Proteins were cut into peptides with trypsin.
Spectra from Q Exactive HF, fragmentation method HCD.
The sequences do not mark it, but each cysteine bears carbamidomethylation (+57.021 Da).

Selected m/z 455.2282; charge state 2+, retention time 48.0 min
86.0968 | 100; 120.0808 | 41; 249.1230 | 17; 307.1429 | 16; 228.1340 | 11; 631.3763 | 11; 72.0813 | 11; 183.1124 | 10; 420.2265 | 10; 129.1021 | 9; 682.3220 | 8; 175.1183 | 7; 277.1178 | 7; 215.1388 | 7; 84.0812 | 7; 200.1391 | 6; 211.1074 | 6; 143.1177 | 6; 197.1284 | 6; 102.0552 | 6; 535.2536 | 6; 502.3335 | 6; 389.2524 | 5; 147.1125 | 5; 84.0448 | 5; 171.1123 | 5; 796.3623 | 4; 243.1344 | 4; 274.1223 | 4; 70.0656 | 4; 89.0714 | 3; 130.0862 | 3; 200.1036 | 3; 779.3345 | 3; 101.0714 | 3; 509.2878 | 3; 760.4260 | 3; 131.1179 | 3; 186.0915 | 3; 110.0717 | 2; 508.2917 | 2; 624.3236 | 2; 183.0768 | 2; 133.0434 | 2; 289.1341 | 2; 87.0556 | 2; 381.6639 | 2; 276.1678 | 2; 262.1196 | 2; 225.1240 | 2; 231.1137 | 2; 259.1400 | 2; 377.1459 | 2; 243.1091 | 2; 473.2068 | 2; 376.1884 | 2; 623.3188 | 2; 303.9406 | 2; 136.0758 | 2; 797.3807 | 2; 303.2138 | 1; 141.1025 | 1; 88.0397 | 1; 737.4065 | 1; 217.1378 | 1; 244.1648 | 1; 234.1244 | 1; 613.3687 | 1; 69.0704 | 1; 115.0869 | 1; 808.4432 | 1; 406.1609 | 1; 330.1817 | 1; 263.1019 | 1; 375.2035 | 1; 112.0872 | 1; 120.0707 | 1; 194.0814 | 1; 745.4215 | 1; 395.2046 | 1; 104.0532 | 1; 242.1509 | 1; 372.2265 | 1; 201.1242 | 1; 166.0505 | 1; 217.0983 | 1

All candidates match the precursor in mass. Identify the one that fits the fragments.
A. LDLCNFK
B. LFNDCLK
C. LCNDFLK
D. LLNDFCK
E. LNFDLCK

(E)

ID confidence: 99%
Interpreted peaks: immonium K-NH3 (84.0812) | immonium L/I (86.0968) | immonium N (87.0556) | immonium D (88.0397) | immonium F (120.0808) | y1-H2O (129.1021) | y1-NH3 (130.0862) | immonium C(cam) (133.0434) | y1 (147.1125) | a2 (200.1391) | b2-NH3 (211.1074) | b2 (228.1340) | NF-CO internal (234.1244) | NF internal (262.1196) | FD internal (263.1019) | LC internal (274.1223) | y2-H2O (289.1341) | y2 (307.1429) | b3 (375.2035) | FDL internal (376.1884) | NFD internal (377.1459) | y3 (420.2265) | b4-NH3 (473.2068) | y4 (535.2536) | y5 (682.3220) | y6-NH3 (779.3345) | y6 (796.3623)
Another precursor seems to contribute: FEEILTR, 2+, precursor 454.25. Ions: y1 (175.1183) | y2 (276.1678) | b2 (277.1178) | y3 (389.2524) | b3 (406.1609) | y4 (502.3335) | y5 (631.3763)